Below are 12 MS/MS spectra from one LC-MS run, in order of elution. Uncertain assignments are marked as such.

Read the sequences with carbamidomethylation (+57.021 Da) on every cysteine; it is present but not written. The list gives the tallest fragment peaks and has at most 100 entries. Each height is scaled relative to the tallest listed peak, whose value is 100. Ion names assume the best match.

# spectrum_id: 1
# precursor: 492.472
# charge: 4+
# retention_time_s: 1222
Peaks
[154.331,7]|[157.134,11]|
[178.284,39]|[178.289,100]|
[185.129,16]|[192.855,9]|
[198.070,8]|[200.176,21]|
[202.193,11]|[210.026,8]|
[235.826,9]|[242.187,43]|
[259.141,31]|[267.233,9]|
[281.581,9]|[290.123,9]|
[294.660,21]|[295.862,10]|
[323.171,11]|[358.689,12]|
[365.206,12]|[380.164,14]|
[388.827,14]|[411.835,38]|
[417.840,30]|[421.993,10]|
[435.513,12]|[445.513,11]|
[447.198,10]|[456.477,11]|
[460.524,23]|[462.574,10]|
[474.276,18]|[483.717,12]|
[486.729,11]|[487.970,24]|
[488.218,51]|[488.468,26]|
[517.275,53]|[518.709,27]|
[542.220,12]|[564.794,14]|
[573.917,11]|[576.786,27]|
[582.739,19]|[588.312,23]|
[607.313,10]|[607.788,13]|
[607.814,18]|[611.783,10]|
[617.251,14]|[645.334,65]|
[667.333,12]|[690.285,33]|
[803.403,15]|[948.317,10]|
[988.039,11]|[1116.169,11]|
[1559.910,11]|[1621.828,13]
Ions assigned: 259.141: y5++ | 294.660: y6++ | 323.171: y7++ | 358.689: y8++ | 388.827: b10+++ | 417.840: b11+++ | 460.524: b13+++ | 487.970: precursor-H2O++++ | 488.218: precursor-NH3++++ | 488.468: precursor-NH3++++ M+1 | 517.275: y5 | 518.709: b9++ | 542.220: b4 | 582.739: b10++ | 588.312: y6 | 611.783: y13-H2O++ | 617.251: b11-H2O++ | 645.334: y7 | 690.285: b13++ | 803.403: y9
Rank 1: CPFHQGGHDQSAGAGT[-18.0106]TTR [very low, 15%]; CPFHQGGHDQSAGAGTT[-18.0106]TR [very low, 15%]; CPFHQGGHDQSAGAGTTT[-18.0106]R [very low, 15%]
The peaks do not settle the modification site.

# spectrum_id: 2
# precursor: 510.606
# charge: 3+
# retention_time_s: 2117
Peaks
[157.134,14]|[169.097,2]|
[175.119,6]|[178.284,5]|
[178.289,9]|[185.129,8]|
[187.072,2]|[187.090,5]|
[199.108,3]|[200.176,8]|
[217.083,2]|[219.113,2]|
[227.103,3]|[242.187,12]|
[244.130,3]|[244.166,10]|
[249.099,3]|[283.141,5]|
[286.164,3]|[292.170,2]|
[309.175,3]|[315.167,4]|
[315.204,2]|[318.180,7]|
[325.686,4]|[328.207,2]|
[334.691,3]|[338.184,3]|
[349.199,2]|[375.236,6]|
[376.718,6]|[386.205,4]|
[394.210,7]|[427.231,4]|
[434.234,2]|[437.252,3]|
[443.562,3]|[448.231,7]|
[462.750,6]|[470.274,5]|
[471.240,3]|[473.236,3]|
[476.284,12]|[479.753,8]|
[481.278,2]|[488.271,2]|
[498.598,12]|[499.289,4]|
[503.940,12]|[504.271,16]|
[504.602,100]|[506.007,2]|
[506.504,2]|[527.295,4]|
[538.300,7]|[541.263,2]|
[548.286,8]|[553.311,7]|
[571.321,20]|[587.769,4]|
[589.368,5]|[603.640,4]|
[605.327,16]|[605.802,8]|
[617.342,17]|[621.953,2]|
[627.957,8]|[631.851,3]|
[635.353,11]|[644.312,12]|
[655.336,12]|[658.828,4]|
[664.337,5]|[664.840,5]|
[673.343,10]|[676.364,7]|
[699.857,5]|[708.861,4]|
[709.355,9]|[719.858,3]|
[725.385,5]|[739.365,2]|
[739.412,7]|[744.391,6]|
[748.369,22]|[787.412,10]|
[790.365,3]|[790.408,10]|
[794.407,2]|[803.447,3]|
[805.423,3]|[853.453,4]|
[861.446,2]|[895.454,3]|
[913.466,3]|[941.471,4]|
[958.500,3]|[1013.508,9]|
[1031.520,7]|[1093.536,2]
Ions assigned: 157.134: a2 | 175.119: y1 | 185.129: b2 | 309.175: y5-H2O++ | 315.167: ADK internal | 318.180: y5++ | 338.184: y2 | 386.205: ADKA internal | 394.210: y7-H2O++ | 437.252: y3 | 448.231: b9++ | 481.278: b5-H2O | 499.289: b5 | 504.602: precursor-H2O+++ | 538.300: y4 | 617.342: y5-H2O | 635.353: y5 | 664.337: y12-H2O++ | 664.840: y12-H2O++ M+1 | 673.343: y12++ | 699.857: y13-H2O++ | 708.861: y13++ | 725.385: b7 | 787.412: y7-H2O | 794.407: b8 | 805.423: y7 | 895.454: b9 | 1013.508: y9-H2O | 1031.520: y9
Rank 1: LADKAPES[-18.0106]TPTVYR [low, 45%]; LADKAPEST[-18.0106]PTVYR [low, 45%]
The peaks do not settle the modification site.
Protein: Thymidine phosphorylase (deoA, Q8XB35)

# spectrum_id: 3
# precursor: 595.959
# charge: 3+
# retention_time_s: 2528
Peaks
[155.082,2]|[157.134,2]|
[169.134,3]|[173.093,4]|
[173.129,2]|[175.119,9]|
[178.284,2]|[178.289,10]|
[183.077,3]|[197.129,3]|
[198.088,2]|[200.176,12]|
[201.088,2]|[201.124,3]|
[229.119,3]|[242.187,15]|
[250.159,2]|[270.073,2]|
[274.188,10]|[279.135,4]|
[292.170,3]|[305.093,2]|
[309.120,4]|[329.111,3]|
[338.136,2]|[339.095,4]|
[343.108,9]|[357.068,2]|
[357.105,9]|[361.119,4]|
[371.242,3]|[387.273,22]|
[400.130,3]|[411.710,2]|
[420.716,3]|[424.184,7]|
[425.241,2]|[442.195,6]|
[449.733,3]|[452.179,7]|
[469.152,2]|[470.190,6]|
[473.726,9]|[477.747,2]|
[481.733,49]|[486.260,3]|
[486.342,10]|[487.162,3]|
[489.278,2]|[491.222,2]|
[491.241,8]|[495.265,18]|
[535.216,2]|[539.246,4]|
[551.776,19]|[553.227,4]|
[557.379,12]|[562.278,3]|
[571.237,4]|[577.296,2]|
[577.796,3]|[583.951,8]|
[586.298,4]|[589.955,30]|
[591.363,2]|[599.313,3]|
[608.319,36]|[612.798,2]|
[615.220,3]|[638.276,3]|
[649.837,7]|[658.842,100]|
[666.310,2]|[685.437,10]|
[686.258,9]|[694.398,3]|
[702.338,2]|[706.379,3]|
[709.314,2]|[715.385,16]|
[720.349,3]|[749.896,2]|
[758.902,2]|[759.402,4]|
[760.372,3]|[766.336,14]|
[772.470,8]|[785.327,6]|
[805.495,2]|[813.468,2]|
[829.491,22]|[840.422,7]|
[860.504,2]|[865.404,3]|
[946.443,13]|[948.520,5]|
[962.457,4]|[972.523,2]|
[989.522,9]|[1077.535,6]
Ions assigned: 155.082: TA-H2O internal | 173.093: TA internal | 173.129: SL-CO internal | 175.119: y1 | 201.124: SL internal | 270.073: b3 | 274.188: y2 | 329.111: a4 | 339.095: b4-H2O | 357.105: b4 | 371.242: TLR internal | 411.710: b8-H2O++ | 420.716: b8++ | 442.195: a5 | 452.179: b5-H2O | 470.190: b5 | 473.726: y9++ | 491.241: y4 | 551.776: y10++ | 553.227: b6-H2O | 562.278: y5 | 571.237: b6 | 589.955: precursor-H2O+++ | 599.313: y11-H2O++ | 608.319: y11++ | 612.798: b12++ | 649.837: y12-H2O++ | 658.842: y12++ | 666.310: b7-H2O | 702.338: y7-H2O | 706.379: y13-H2O++ | 715.385: y13++ | 720.349: y7 | 749.896: y14-H2O++ | 758.902: y14++ | 840.422: b8 | 946.443: y9
Rank 1: N[-17.0265]GDSLTLRPEGTAGCVR [moderate, 70%]

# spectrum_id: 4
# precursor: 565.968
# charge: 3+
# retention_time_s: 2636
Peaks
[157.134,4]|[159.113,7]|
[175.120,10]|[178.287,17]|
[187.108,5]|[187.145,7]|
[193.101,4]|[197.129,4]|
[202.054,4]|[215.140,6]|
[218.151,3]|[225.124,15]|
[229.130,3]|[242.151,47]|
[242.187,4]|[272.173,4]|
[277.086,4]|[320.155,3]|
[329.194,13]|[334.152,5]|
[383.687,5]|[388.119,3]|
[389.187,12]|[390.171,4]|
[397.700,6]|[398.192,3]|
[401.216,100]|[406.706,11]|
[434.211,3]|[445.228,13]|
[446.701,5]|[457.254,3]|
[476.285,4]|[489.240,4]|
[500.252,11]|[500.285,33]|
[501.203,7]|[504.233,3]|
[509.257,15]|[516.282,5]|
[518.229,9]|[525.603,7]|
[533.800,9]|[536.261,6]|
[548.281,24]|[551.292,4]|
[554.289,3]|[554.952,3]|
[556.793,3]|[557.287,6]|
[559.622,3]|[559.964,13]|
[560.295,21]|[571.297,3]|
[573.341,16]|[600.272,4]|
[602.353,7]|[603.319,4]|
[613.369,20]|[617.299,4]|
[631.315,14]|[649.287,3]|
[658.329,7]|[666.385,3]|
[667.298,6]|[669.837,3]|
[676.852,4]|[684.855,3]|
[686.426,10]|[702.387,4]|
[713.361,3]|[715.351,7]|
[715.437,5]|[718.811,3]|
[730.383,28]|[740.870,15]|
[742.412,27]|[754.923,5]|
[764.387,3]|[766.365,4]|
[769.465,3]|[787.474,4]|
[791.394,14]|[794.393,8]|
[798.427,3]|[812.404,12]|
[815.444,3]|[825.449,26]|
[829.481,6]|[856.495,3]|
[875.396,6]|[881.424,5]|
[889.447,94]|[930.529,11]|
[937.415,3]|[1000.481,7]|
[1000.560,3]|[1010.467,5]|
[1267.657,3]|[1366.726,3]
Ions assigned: 175.120: y1 | 229.130: y4++ | 272.173: y2 | 329.194: y3 | 397.700: y8-H2O++ | 398.192: y8-NH3++ | 406.706: y8++ | 446.701: y9-NH3++ | 457.254: y4 | 559.964: precursor-H2O+++ | 560.295: precursor-NH3+++ | 571.297: y5 | 573.341: b5 | 658.329: y6 | 686.426: b6 | 715.351: y7 | 769.465: b7-H2O | 787.474: b7 | 794.393: y8-H2O | 812.404: y8 | 1010.467: y10
Rank 1: KPSFLITN[-17.0265]PGSNQGPR [high, 90%]
Monoisotopic mass: 1694.8740 Da
Matched intensity: 17%
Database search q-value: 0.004
Protein: Alkyl hydroperoxide reductase subunit F (ahpF, P35340)
Residues the ladder does not order: K1-L5

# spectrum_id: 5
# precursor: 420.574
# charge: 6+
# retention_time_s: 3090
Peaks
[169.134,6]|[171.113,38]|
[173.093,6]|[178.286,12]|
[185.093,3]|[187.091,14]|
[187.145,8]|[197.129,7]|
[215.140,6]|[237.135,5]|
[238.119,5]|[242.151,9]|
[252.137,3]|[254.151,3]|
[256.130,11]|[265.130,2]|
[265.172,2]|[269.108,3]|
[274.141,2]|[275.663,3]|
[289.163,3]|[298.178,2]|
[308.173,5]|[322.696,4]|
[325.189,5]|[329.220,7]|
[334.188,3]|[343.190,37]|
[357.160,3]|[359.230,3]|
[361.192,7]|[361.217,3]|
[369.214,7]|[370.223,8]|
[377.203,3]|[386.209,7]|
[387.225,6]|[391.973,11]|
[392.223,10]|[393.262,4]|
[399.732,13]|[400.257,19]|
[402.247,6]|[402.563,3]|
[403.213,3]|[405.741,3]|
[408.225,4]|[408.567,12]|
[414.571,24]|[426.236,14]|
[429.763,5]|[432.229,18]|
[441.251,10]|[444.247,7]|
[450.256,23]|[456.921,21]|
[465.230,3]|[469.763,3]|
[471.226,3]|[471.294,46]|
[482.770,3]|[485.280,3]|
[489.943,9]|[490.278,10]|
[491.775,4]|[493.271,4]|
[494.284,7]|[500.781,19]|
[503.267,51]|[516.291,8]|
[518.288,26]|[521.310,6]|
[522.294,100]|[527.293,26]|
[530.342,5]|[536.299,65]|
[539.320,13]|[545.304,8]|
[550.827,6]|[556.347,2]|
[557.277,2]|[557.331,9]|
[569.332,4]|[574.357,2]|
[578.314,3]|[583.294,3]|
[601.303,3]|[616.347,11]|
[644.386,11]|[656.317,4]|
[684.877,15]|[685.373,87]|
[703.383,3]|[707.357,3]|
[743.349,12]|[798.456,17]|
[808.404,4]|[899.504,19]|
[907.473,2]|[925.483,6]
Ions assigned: none
Rank 1: unassigned

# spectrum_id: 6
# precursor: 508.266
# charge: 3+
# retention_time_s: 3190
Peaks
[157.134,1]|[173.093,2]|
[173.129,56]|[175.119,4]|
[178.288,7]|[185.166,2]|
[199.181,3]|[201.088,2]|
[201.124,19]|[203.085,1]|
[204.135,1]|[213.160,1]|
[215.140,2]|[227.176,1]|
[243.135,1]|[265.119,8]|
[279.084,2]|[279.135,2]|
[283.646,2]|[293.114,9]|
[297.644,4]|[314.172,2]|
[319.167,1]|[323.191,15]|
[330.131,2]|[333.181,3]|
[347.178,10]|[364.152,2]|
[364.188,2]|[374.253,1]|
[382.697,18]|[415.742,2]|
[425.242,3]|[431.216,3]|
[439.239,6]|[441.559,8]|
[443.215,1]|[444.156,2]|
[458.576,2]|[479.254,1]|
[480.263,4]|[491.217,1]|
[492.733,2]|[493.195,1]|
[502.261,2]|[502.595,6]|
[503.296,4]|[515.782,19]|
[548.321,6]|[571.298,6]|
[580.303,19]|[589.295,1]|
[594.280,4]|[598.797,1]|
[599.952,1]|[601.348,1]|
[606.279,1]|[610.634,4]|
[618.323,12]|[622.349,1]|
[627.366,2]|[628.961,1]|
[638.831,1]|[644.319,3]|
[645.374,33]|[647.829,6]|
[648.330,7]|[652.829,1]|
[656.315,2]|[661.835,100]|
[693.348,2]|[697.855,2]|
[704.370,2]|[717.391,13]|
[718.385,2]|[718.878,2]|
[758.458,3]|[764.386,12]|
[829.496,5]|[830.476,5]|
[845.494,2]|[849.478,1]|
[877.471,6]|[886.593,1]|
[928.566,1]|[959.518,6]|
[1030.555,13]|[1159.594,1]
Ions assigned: none
Rank 1: no reliable match

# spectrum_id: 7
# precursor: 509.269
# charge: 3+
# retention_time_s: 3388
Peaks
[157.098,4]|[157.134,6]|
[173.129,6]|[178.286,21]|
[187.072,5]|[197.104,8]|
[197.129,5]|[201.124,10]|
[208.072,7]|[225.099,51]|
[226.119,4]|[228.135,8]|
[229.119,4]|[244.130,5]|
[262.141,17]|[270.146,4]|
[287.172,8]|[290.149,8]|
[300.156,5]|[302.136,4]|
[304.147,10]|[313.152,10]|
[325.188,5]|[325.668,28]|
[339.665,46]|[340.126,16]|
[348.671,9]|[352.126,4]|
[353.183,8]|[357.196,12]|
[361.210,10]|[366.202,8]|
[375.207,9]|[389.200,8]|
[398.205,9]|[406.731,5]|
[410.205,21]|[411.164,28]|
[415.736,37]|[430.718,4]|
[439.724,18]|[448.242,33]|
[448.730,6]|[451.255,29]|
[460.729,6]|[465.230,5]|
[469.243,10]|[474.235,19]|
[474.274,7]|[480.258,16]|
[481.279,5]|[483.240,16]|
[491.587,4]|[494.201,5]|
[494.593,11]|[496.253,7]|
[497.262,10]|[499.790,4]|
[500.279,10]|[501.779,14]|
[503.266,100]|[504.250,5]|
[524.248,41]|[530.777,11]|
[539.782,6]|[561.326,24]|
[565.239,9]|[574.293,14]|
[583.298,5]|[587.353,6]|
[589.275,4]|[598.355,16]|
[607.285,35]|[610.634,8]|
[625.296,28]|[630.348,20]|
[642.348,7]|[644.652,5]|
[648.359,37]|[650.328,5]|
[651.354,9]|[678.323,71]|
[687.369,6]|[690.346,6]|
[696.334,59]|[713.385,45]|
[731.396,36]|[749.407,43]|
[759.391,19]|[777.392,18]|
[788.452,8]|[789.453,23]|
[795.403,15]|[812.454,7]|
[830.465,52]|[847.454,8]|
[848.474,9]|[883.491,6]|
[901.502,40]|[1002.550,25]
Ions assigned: 173.129: SL-CO internal | 187.072: DA internal | 197.104: a2 | 201.124: SL internal | 225.099: b2 | 244.130: y2-H2O | 262.141: y2 | 270.146: VT[-18.0106]S internal | 300.156: DAL internal | 302.136: SVD internal | 304.147: b6-H2O++ | 313.152: b6++ | 339.665: b7-H2O++ | 340.126: b3 | 348.671: b7++ | 357.196: y7-H2O++ | 361.210: y3 | 366.202: y7++ | 389.200: b8-H2O++ | 398.205: b8++ | 406.731: y8-H2O++ | 411.164: b4 | 415.736: y8++ | 430.718: b9-H2O++ | 439.724: b9++ | 448.242: y4 | 451.255: y9++ | 474.235: b10-H2O++ | 480.258: y14+++ | 483.240: b10++ | 496.253: a5 | 501.779: y10++ | 503.266: precursor-H2O+++ | 524.248: b5 | 530.777: b11-H2O++ | 539.782: b11++ | 561.326: y5 | 574.293: b12-H2O++ | 583.298: b12++ | 607.285: b6-H2O | 625.296: b6 | 630.348: y6-H2O | 642.348: y13-H2O++ | 648.359: y6 | 651.354: y13++ | 678.323: b7-H2O | 690.346: b14++ | 696.334: b7 | 713.385: y7-H2O | 731.396: y7 | 777.392: b8-H2O | 795.403: b8 | 812.454: y8-H2O | 830.465: y8 | 883.491: y9-H2O | 901.502: y9 | 1002.550: y10
Rank 1: SHDALTAVT[-18.0106]SLSVDK [high, 85%]
Monoisotopic mass: 1524.7784 Da
Matched intensity: 74%
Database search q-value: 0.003
Protein: Large ribosomal subunit protein bL32 (rpmF, P0A7N5)
Residues the ladder does not order: none

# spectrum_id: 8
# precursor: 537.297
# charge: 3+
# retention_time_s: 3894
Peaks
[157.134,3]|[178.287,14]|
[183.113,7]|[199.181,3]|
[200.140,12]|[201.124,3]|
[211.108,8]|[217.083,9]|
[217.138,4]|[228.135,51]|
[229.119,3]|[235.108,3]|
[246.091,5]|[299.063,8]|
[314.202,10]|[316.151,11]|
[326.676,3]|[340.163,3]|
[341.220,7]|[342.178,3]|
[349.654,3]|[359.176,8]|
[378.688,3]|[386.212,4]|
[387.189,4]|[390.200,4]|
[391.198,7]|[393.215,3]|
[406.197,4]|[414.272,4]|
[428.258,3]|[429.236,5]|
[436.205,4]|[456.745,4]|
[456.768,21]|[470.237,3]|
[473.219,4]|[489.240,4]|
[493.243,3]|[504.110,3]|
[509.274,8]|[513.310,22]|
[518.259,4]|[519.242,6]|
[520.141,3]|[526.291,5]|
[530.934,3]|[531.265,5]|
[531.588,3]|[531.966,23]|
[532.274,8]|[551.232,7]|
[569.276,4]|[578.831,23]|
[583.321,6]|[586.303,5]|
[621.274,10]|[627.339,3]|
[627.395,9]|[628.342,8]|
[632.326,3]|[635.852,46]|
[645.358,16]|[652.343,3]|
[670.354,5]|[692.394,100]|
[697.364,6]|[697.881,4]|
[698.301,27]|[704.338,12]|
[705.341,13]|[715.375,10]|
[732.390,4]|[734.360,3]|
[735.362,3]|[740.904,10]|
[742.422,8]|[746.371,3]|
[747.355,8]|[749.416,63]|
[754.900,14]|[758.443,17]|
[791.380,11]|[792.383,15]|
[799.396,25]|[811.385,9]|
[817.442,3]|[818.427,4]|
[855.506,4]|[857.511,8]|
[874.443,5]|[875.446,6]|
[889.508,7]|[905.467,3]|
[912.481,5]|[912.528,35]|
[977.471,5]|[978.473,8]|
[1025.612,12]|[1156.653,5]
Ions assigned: none
Rank 1: unidentified

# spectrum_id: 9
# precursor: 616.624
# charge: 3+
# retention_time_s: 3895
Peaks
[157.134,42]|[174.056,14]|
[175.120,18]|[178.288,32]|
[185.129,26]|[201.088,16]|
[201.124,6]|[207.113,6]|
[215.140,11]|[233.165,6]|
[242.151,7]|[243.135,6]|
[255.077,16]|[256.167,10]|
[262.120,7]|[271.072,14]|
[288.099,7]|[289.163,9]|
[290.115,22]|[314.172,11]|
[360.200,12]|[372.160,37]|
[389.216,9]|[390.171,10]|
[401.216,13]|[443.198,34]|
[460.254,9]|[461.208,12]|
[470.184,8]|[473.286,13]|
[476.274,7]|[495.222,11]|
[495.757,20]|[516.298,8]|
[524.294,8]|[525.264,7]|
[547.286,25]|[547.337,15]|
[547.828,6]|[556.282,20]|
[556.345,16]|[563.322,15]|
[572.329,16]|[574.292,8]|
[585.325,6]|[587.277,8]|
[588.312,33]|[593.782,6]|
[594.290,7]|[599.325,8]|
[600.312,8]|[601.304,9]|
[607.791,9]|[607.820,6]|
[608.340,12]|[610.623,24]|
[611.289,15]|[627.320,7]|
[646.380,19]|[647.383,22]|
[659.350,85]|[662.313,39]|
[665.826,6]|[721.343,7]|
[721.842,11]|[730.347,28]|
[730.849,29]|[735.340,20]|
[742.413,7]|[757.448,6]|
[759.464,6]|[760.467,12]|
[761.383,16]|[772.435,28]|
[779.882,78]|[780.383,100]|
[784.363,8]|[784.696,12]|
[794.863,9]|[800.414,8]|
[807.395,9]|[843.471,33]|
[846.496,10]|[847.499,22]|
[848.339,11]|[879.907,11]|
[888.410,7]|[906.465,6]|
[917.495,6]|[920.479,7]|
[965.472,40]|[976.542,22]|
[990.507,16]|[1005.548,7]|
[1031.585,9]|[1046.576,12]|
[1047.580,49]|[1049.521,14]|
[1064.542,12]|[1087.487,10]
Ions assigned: 175.120: y1 | 262.120: a2 | 290.115: b2 | 389.216: y3 | 460.254: y4 | 495.222: VEEH internal | 547.286: y5 | 593.782: b10++ | 601.304: y11++ | 610.623: precursor-H2O+++ | 662.313: y6 | 665.826: y12++ | 721.343: y13-H2O++ | 721.842: y13-H2O++ M+1 | 730.347: y13++ | 730.849: y13++ M+1 | 761.383: y7 | 779.882: y14++ | 780.383: y14++ M+1 | 879.907: y15-H2O++ | 965.472: y9 | 1064.542: y10 | 1087.487: b9
Rank 1: AW[+31.9898]VEEHVGFVDSAVDR [high, 90%]
Monoisotopic mass: 1846.8486 Da
Matched intensity: 32%
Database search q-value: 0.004
Protein: Mannitol-1-phosphate 5-dehydrogenase (mtlD, Q8XDG9)
Residues the ladder does not order: A1-W2, G8-F9, V14-D15

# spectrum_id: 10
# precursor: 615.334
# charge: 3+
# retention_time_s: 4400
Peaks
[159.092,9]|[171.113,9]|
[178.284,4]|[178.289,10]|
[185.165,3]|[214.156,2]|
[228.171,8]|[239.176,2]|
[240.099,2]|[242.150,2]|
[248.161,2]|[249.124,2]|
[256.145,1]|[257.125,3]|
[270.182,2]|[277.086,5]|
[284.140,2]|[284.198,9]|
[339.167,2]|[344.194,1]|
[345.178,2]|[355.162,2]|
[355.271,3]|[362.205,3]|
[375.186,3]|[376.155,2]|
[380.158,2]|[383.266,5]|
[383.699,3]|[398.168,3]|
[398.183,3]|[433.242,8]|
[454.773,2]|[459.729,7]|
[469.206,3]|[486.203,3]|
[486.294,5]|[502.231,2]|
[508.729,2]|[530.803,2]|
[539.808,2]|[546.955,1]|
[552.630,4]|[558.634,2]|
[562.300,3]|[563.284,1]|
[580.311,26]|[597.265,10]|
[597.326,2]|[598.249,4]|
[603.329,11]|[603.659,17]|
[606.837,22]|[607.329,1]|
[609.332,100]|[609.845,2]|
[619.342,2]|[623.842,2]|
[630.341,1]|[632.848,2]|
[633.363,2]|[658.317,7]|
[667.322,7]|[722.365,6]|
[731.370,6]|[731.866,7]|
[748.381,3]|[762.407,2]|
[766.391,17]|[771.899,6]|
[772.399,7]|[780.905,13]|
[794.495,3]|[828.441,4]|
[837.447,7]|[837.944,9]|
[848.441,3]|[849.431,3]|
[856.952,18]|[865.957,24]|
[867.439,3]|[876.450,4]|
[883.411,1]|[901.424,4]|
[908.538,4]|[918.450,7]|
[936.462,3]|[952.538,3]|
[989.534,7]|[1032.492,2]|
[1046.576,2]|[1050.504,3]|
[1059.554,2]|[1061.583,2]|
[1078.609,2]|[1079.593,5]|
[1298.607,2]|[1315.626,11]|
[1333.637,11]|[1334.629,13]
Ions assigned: 159.092: imm. W | 171.113: b2 | 228.171: VK internal | 248.161: y2 | 256.145: PW-CO internal | 270.182: GIV internal | 284.140: PW internal | 284.198: b3 | 344.194: y3-H2O | 345.178: y3-NH3 | 355.271: a4 | 362.205: y3 | 375.186: y6-NH3++ | 383.266: b4 | 383.699: y6++ | 398.183: PWN internal | 433.242: y4 | 454.773: b8++ | 459.729: y8-H2O++ | 530.803: b10-H2O++ | 539.808: b10++ | 558.634: y14+++ | 562.300: y5-H2O | 563.284: y5-NH3 | 580.311: y5 | 609.332: precursor-H2O+++ | 623.842: b11-H2O++ | 632.848: b11++ | 658.317: y11-H2O++ | 667.322: y11++ | 722.365: y12-H2O++ | 731.370: y12++ | 731.866: y12++ M+1 | 748.381: y6-H2O | 766.391: y6 | 771.899: y13-H2O++ | 772.399: y13-H2O++ M+1 | 780.905: y13++ | 794.495: b7 | 828.441: y14-H2O++ | 837.447: y14++ | 837.944: y14++ M+1 | 856.952: y15-H2O++ | 865.957: y15++ | 867.439: y7 | 908.538: b8 | 918.450: y8-H2O | 936.462: y8 | 1032.492: y9-H2O | 1050.504: y9 | 1061.583: b10-NH3 | 1078.609: b10 | 1315.626: y11-H2O | 1333.637: y11 | 1334.629: y11 M+1
Rank 1: LGIVKPWNS[-18.0106]TWFANTK [moderate, 70%]; LGIVKPWNST[-18.0106]WFANTK [very low, 20%]
The peaks do not settle the modification site.
Protein: Small ribosomal subunit protein uS3 (rpsC, P0A7V5)

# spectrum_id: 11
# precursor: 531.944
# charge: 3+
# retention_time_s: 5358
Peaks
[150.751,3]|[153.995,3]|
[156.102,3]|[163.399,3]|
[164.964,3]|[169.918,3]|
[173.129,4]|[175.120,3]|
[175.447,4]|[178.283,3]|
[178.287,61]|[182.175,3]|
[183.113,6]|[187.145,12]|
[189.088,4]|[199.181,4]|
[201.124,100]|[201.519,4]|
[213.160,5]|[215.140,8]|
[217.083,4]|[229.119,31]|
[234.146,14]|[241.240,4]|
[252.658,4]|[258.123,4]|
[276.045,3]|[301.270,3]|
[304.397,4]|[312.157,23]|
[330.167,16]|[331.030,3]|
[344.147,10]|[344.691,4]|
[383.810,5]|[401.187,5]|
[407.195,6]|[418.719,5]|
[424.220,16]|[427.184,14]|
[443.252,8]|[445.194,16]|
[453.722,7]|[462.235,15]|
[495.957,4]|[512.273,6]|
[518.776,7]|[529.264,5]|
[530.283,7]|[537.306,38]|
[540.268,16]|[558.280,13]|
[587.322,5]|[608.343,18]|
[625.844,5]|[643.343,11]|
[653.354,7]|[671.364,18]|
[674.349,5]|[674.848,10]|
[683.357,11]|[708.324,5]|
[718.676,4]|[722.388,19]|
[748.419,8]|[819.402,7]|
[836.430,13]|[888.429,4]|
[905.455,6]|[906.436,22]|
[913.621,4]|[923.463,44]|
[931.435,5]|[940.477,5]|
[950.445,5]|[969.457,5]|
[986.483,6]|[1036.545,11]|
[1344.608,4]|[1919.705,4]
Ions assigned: 187.145: TL-CO internal | 189.088: DT-CO internal | 201.124: a2 | 215.140: TL internal | 217.083: DT internal | 229.119: b2 | 234.146: y2 | 312.157: IDT-H2O internal | 330.167: IDT internal | 344.147: b3 | 407.195: y3-NH3 | 418.719: y7++ | 424.220: y3 | 427.184: b4-H2O | 443.252: IDTL internal | 445.194: b4 | 453.722: y8-NH3++ | 462.235: y8++ | 518.776: y9++ | 530.283: a5 | 537.306: y4 | 540.268: b5-H2O | 558.280: b5 | 608.343: y5 | 625.844: y11++ | 653.354: b6-H2O | 671.364: b6 | 674.349: y12-H2O++ | 674.848: y12-NH3++ | 683.357: y12++ | 722.388: y6 | 819.402: y7-NH3 | 836.430: y7 | 905.455: y8-H2O | 906.436: y8-NH3 | 923.463: y8 | 969.457: b9-NH3 | 986.483: b9 | 1036.545: y9
Rank 1: DIDTLISNNALW[+3.9949]SK [high, 90%]
Monoisotopic mass: 1592.8046 Da
Matched intensity: 72%
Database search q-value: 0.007
Protein: Carbonic anhydrase 2 (can, P61517)
Residues the ladder does not order: D1-I2, S13-K14

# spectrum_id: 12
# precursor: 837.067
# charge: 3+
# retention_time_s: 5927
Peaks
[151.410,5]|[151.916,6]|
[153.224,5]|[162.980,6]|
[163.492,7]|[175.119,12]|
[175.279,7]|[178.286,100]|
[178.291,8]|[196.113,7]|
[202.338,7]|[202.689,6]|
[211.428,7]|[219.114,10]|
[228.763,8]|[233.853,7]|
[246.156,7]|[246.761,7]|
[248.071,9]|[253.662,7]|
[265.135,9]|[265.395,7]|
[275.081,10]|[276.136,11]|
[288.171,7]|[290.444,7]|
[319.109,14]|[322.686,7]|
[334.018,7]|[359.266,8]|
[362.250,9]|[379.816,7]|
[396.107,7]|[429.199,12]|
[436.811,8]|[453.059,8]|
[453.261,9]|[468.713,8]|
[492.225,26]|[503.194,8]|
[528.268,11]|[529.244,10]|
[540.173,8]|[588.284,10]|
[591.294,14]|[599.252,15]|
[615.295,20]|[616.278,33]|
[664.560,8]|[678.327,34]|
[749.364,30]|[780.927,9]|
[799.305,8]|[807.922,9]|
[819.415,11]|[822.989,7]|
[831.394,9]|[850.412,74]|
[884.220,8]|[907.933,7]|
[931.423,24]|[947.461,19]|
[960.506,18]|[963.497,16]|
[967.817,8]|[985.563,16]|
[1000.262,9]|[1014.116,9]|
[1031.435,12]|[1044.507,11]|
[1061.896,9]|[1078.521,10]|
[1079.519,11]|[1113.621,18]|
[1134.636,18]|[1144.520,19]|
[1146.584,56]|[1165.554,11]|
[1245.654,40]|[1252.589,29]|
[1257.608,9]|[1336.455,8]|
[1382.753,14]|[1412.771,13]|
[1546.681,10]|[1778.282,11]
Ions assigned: 319.109: CSA internal | 492.225: y4 | 503.194: b4 | 529.244: PCSAL internal | 588.284: a5 | 591.294: y5 | 599.252: b5-NH3 | 616.278: b5 | 678.327: y6 | 749.364: y7 | 831.394: precursor-NH3+++ | 850.412: y8 | 947.461: y18++ | 963.497: y9 | 1031.435: b9 | 1078.521: y10 | 1079.519: y10 M+1 | 1144.520: b10 | 1165.554: y11 | 1252.589: y12 | 1257.608: b11 | 1546.681: b14
Rank 1: N[+0.9840]LCNIPCSALLSSDITASVNCAK [moderate, 65%]; NLCN[+0.9840]IPCSALLSSDITASVNCAK [very low, 35%]
The peaks do not settle the modification site.
Protein: Lysozyme C (LYZ, P00698)

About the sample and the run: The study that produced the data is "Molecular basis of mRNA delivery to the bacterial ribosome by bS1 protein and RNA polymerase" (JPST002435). organism=Escherichia coli. Whole-cell cross-linking of E. coli, RpoB pull-down, digestion, peptide size-exclusion chromatography fractionation; LC-MS/MS on Orbitrap Fusion Lumos. Sample conditions: fraction: peptide SEC fraction 11. The peptides come from proteins digested with trypsin. For these measurements the instrument was Orbitrap Fusion Lumos and fragmentation was done by HCD.